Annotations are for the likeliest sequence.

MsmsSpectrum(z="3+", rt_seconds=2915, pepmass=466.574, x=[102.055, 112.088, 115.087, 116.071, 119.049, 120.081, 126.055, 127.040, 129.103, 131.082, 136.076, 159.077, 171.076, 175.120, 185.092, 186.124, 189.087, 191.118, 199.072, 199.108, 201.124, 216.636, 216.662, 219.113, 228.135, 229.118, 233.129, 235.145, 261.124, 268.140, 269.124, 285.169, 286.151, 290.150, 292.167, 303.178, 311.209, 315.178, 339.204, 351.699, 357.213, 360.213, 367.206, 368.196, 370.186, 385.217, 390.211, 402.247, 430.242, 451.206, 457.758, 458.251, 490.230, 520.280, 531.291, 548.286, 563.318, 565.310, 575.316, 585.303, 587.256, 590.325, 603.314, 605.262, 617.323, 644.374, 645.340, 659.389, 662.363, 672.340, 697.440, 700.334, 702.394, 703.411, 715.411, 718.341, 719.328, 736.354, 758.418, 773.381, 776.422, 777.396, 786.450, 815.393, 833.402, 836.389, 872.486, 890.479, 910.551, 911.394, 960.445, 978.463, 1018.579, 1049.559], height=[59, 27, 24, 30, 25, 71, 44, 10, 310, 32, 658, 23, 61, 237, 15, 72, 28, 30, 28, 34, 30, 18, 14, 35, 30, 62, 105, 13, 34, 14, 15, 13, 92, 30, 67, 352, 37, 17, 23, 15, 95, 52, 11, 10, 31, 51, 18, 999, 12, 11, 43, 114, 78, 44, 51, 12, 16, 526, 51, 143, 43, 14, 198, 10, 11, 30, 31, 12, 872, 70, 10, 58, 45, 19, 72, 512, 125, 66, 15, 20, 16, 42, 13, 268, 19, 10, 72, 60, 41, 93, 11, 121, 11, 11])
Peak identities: y3 (402.247), y5 (662.363), Imm-Y (136.076), y4 (565.310), b6-H2O (718.341), y2 (303.178), b7-H2O (815.393), y1 (175.120), b5-H2O (603.314), b6-NH3 (719.328), b8-H2O (978.463), int. PY-CO (233.129), int. KLD (357.213), y2-NH3 (286.151), b4-H2O (490.230), int. YK (292.167), b6 (736.354), int. LD (229.118), y7 (890.479), a1 (102.055), y3-NH3 (385.217), int. YKLD (520.280), y6 (777.396), int. PY (261.124), y5-NH3 (645.340), int. LD-CO (201.124), int. VQ (228.135), b2-H2O (199.072), a2 (189.087), Imm-R-NH3 (112.088), b7 (833.402), y2-H2O (285.169), y4-NH3 (548.286), y8 (1018.579)
Best match: ESYKLDPYVQR [near certain, 99%]
Calculated mass: 1396.6987 Da
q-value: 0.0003
From protein: Cytoplasmic dynein 1 heavy chain 1 (DYNC1H1, Q14204)
Organism: Homo sapiens
Observed mass: 1396.700 Da

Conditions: The sample comes from Homo sapiens. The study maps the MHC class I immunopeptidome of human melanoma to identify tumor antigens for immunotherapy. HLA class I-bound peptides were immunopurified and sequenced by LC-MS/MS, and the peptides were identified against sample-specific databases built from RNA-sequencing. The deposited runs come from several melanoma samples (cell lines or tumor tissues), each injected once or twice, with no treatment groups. Recorded for this sample: extract: MHC class I immunoprecipitated peptides. No protease step here; the peptides were measured undigested. For these measurements the instrument was orbitrap.